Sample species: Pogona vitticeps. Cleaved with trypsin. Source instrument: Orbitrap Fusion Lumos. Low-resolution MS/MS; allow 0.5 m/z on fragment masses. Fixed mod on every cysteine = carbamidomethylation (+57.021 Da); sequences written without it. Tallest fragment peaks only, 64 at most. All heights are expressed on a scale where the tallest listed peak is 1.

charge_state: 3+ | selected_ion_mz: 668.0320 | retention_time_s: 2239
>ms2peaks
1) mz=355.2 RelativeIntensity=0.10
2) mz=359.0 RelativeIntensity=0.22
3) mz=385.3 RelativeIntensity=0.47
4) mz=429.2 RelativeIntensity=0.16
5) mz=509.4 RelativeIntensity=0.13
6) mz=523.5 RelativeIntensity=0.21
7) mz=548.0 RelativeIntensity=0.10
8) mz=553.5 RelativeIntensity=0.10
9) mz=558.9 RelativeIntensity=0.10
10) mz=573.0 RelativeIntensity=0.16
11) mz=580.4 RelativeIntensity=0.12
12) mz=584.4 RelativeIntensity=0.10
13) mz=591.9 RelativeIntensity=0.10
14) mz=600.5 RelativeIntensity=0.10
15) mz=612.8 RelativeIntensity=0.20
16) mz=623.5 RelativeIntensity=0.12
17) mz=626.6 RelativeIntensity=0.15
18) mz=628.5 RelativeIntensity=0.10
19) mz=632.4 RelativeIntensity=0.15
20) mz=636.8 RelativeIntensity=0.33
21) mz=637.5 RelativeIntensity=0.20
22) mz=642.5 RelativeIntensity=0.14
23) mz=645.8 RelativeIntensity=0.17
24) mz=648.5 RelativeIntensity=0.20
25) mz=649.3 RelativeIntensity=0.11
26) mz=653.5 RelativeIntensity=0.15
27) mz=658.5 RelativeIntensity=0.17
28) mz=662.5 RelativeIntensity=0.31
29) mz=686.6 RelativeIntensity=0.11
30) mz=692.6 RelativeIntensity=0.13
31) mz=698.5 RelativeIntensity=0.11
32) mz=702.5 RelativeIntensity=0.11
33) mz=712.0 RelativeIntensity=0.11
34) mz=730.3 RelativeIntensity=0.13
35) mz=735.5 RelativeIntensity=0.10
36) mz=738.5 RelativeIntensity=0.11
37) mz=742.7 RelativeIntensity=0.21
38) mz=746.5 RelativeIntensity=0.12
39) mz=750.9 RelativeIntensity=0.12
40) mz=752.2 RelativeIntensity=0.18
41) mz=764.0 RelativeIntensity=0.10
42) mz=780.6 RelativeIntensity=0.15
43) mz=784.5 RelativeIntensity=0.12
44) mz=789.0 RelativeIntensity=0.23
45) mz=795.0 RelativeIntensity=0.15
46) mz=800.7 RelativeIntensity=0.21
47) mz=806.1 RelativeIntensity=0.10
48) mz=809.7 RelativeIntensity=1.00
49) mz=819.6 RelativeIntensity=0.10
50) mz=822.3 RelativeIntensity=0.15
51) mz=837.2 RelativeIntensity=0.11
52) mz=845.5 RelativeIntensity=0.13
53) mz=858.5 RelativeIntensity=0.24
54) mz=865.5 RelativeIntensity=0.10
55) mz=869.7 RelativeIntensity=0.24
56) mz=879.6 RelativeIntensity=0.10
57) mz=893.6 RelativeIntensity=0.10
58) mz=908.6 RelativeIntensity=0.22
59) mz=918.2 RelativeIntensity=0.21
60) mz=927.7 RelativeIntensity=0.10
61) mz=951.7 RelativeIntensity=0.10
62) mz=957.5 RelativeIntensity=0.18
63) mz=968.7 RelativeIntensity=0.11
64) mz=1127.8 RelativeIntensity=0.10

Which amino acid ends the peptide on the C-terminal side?
R, arginine.

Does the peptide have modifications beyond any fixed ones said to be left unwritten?
No, nothing to report.

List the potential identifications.
VREPAVQQHVKETDPIR
ID confidence: confident, 99%
Also possible: -

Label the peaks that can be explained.
385.3 -> y3 or b3 | 523.5 -> b9++ | 548.0 -> y9++ | 573.0 -> b10++ | 636.8 -> b11++ | 730.3 -> y6 | 752.2 -> b13++ or y13-H2O++ | 780.6 -> b7 | 809.7 -> y14++ or b14++ | 858.5 -> y7 | 908.6 -> b8

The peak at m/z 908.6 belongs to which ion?
m/z 908.6 = b8; the first 8 residues (VREPAVQQ), charge 1+.

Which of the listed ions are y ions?
y6, y7 and y9.

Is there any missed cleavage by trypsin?
2 missed, following R2 and K11.